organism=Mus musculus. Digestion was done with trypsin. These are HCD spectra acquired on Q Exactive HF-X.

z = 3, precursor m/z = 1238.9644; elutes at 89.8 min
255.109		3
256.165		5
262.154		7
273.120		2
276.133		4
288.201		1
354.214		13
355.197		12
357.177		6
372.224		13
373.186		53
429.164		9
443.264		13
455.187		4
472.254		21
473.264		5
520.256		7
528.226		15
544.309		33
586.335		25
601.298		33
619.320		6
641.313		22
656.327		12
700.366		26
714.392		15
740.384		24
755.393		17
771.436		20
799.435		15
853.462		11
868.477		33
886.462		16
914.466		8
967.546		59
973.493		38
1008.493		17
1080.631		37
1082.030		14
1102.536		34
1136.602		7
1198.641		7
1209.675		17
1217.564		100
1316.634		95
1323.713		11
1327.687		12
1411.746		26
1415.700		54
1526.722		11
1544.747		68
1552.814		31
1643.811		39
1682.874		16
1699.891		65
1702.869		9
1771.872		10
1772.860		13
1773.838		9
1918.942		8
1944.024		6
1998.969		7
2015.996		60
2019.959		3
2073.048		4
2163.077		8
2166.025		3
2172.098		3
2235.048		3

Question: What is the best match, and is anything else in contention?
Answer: VKPDSEVLVIENGTAFPFQVEVVDESDNITAQPK
Confidence in the match: firm

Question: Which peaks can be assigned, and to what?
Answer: 255.109 [int NGT-H2O], 273.120 [int NGT], 276.133 [int FQ], 354.214 [y3-H2O], 355.197 [y3-NH3], 357.177 [int IEN], 372.224 [y3], 373.186 [int PFQ], 429.164 [int PDSE], 443.264 [y4], 472.254 [int PFQV], 520.256 [int FPFQ], 528.226 [int PDSEV], 544.309 [y5], 601.298 [int PFQVE], 641.313 [int PDSEVL], 656.327 [b6], 700.366 [int PFQVEV], 755.393 [b7], 771.436 [y7], 868.477 [b8], 886.462 [y8], 967.546 [b9], 973.493 [y9], 1008.493 [y18 2+], 1080.631 [b10], 1082.030 [y19 2+], 1102.536 [y10], 1209.675 [b11], 1217.564 [y11], 1316.634 [y12], 1323.713 [b12], 1415.700 [y13], 1526.722 [y14-H2O], 1544.747 [y14], 1552.814 [b15], 1643.811 [y15], 1682.874 [b16-NH3], 1699.891 [b16], 1771.872 [y16], 1918.942 [y17], 1944.024 [b18], 1998.969 [y18-NH3], 2015.996 [y18], 2163.077 [y19]

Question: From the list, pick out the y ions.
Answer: y3, y4, y5, y7, y8, y9, y10, y11, y12, y13, y14, y15, y16, y17, y18 and y19.

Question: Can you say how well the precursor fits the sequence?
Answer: The calculated value is m/z 1238.9631, and the resulting error is +1.0 ppm.